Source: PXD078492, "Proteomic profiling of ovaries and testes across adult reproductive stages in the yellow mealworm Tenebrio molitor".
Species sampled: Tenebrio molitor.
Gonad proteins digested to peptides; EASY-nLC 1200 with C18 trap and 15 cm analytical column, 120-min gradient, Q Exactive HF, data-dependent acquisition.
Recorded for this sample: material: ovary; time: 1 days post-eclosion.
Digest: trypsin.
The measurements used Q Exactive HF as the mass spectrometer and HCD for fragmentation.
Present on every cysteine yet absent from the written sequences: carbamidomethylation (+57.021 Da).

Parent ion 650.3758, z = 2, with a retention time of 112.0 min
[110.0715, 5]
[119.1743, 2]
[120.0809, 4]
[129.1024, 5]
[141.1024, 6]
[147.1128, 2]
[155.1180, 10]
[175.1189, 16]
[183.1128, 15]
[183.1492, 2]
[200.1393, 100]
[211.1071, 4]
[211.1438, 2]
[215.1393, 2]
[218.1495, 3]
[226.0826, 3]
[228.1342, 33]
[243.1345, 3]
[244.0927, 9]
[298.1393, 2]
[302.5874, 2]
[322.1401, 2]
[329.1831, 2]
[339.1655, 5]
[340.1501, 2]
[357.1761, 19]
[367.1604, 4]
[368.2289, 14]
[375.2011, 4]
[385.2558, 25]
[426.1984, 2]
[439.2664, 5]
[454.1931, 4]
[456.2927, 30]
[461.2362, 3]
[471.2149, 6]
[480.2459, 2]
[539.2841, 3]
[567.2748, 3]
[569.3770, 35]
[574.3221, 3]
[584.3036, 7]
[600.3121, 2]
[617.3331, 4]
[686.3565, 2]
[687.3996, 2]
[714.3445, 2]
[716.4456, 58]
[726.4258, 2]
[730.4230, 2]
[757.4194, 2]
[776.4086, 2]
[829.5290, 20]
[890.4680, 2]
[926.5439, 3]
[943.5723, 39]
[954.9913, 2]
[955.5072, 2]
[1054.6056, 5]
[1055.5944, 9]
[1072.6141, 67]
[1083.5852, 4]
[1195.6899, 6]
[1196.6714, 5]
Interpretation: NIENLFLAPLR
Assignment confidence: 99%
Modified residues: none
Elemental formula: C60H98N16O16
Calculated mass: 1298.7347 Da
Bonds covered: 8 of 10
Residues whose order the peaks leave open: N1-I2, P9-L10
Peaks accounted for:
120.0809: immonium F
175.1189: y1+
183.1492: int. PL-CO
200.1393: a2+
211.1071: b2-NH3+
211.1438: int. PL
215.1393: int. IE-CO
226.0826: int. EN-H2O
228.1342: b2+
243.1345: int. IE
244.0927: int. EN
329.1831: a3+
339.1655: b3-H2O+
340.1501: b3-NH3+
357.1761: b3+
368.2289: y3-NH3+
375.2011: int. NLF
385.2558: y3+
439.2664: y4-NH3+
454.1931: b4-NH3+
456.2927: y4+
471.2149: b4+
567.2748: b5-NH3+
569.3770: y5+
584.3036: b5+
714.3445: b6-NH3+
716.4456: y6+
829.5290: y7+
926.5439: y8-NH3+
943.5723: y8+
1054.6056: y9-H2O+
1055.5944: y9-NH3+
1072.6141: y9+
Probable co-eluting peptide: RKLETELQTLHSDLDELLNEAK, charge 4, m/z 649.60; its peaks: y1+ 147.1128, y2+ 218.1495, y4+ 461.2362, y5+ 574.3221, y6+ 687.3996, b6+ 757.4194